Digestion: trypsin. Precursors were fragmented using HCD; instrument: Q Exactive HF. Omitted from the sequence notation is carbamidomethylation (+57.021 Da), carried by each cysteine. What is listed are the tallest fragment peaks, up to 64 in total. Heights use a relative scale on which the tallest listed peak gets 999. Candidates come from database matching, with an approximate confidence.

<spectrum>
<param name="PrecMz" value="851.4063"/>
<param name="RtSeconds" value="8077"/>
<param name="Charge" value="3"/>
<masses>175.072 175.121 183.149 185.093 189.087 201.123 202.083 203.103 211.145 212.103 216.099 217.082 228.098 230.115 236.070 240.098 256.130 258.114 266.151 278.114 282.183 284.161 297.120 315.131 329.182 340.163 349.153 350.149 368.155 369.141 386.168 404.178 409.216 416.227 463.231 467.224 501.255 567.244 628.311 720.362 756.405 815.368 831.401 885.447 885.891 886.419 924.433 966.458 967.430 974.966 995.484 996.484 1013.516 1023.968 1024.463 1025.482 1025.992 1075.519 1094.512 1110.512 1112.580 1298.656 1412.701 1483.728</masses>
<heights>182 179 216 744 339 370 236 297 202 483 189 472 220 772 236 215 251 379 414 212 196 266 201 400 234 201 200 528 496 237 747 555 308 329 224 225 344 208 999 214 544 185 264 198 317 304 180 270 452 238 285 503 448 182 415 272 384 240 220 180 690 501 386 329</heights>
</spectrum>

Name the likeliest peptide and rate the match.
#1 SSTGAVTTSNYANWVQEKPDHLF, secure, 99%

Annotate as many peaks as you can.
175.072 is b(2), 212.103 is internal-TGA-H2O, 230.115 is internal-TGA, 315.131 is b(4)-H2O, 329.182 is internal-TGAV, 349.153 is internal-NYA, 350.149 is internal-PDH, 386.168 is b(5)-H2O, 404.178 is b(5), 416.227 is y(3), 463.231 is internal-PDHL, 628.311 is y(5), 756.405 is y(6), 885.447 is y(7), 924.433 is y(15)(2+), 966.458 is y(16)-NH3(2+), 974.966 is y(16)(2+), 995.484 is y(8)-H2O, 996.484 is y(8)-NH3, 1013.516 is y(8), 1025.482 is y(17)(2+), 1025.992 is y(17)(2+) 13C, 1112.580 is y(9), 1298.656 is y(10), 1412.701 is y(11), 1483.728 is y(12)

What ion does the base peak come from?
That peak, m/z 628.311, is y(5): the last 5 residues (PDHLF), charge 1+.

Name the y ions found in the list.
y3, y5, y6, y7, y8, y9, y10, y11, y12, y15, y16 and y17.